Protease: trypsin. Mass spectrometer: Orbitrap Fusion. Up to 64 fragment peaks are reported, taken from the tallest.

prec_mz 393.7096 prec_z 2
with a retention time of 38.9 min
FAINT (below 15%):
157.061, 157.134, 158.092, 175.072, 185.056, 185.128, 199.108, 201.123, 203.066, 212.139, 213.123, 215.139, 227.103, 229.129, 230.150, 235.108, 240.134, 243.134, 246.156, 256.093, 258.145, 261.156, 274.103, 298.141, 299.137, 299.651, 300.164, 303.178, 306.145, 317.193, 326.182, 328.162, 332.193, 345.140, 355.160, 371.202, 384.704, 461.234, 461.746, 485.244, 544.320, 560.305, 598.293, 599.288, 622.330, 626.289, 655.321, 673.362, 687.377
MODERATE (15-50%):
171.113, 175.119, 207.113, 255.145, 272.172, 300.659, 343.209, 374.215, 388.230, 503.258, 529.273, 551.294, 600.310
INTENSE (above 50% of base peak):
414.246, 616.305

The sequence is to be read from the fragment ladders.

The precursor ion (m/z 393.7096, charge 2+) has a neutral mass of 785.405 Da.

y ladder as read from the C-terminus, with water plus a proton (19.018) as the base:
y1 175.119: +156.101 = R
y2 272.172: +97.053 = P
y3 343.209: +71.037 = A
y4 414.246: +71.037 = A
y5 529.273: +115.027 = D
y6 616.305: +87.032 = S
MH+ - last y ion: 170.11 = a mass that would fit A + V, or G + L/I

Reading from the N-terminal end, the b series starts at a proton (1.007):
b2 171.113: +170.106 = a mass that would fit A + V, or G + L/I
b3 258.145: +87.032 = S

These steps get as far as [170.106 Da]SDAAPR, leaving the gaps open.

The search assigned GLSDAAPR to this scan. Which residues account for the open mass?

170.106 = GL (calculated 170.106)
Whole peptide: calculated 785.403 Da, measured 785.405.

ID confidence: very strong
Peaks accounted for: y1-NH3 (158.092), b2 (171.113), SD-CO internal (175.072), y1 (175.119), SD-H2O internal (185.056), LS internal (201.123), SD internal (203.066), a3 (230.150), b3-H2O (240.134), y2-NH3 (255.145), SDA-H2O internal (256.093), b3 (258.145), y2 (272.172), SDA internal (274.103), y6-H2O^2 (299.651), y3-NH3 (326.182), y3 (343.209), SDAA internal (345.140), b4-H2O (355.160), p-H2O^2 (384.704), y4 (414.246), y5 (529.273), y6-H2O (598.293), y6 (616.305)
Likely also present: ALPEAAGR, 2+, precursor 392.72. Ions: b2 (185.128), y3 (303.178), y4 (374.215), y5 (503.258), y6 (600.310)